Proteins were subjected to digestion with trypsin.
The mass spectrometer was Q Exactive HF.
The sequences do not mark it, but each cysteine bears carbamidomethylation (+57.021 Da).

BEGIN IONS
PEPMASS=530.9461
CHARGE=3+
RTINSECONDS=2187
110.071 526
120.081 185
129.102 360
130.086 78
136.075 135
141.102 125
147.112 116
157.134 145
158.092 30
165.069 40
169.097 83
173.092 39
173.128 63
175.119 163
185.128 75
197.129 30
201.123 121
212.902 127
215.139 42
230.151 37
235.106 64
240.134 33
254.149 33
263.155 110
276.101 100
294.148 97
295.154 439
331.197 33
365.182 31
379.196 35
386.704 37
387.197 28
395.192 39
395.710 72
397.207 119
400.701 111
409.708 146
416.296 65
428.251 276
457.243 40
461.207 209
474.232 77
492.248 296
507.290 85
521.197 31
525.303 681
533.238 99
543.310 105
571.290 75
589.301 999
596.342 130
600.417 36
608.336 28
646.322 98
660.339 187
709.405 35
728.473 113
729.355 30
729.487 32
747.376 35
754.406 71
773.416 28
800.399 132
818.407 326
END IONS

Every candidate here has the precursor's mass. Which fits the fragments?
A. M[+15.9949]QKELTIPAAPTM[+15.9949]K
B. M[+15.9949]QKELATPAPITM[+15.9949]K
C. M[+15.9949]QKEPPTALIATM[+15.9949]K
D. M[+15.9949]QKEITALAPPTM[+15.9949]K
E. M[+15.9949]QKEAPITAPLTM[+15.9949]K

(D)

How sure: almost certain, 99%
Peak labels: 129.102 is y1-H2O | 130.086 is y1-NH3 | 141.102 is int AP-CO | 147.112 is y1 | 157.134 is int AL-CO | 169.097 is int AP | 173.092 is int TA | 185.128 is int AL | 197.129 is int IT-H2O | 215.139 is int IT | 230.151 is y2-CH4SO | 263.155 is y5-CH4SO 2+ | 276.101 is b2 | 294.148 is y2 | 295.154 is y5 2+ | 331.197 is y3-CH4SO | 365.182 is b6-H2O 2+ | 395.192 is y3 | 400.701 is b7-H2O 2+ | 409.708 is b7 2+ | 428.251 is y4-CH4SO | 457.243 is b8-H2O 2+ | 474.232 is y4-H2O | 492.248 is y4 | 525.303 is y5-CH4SO | 533.238 is b4 | 571.290 is y5-H2O | 589.301 is y5 | 596.342 is y6-CH4SO | 646.322 is b5 | 660.339 is y6 | 729.355 is b6-H2O | 747.376 is b6 | 754.406 is b7-CH4SO | 773.416 is y7 | 800.399 is b7-H2O | 818.407 is b7